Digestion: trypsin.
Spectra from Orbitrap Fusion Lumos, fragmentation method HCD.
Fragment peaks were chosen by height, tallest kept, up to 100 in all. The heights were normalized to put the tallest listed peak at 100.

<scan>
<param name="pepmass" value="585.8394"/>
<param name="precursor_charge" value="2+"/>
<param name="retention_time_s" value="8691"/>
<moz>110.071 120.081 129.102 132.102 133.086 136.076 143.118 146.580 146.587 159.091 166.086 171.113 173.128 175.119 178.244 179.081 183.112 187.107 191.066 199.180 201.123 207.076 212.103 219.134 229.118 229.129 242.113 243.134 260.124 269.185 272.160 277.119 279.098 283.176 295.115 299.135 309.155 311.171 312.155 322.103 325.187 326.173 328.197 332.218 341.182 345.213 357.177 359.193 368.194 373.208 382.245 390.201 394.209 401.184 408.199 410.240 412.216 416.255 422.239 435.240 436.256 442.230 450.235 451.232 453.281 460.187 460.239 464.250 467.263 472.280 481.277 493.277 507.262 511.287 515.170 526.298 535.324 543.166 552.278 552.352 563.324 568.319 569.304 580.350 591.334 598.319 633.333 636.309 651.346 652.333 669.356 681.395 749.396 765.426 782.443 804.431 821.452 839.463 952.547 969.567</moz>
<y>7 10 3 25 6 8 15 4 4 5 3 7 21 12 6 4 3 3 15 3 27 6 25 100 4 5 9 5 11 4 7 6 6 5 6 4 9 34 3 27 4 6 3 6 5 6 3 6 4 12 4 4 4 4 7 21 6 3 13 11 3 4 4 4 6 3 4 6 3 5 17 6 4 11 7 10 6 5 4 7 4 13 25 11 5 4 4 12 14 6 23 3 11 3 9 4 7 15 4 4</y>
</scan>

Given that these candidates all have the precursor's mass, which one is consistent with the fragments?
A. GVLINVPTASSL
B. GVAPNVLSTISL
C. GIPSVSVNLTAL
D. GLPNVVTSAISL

GLPNVVTSAISL, listed as D.

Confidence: 99%
Fragment matches:
132.10	y_1
143.12	a_2
171.11	b_2
201.12	y_2-H2O
219.13	y_2
242.11	TSA-H2O internal
260.12	TSA internal
272.16	SAI internal
311.17	PNV internal
325.19	LPN internal
332.22	y_3
359.19	VTSA internal
373.21	TSAI internal
410.24	PNVV internal
453.28	a_5
464.25	b_5-NH3
472.28	y_5-H2O
481.28	b_5
511.29	PNVVT internal
552.35	a_6
563.32	b_6-NH3
580.35	b_6
591.33	y_6
598.32	PNVVTS internal
681.40	b_7
821.45	b_9-H2O
839.46	b_9
952.55	b_10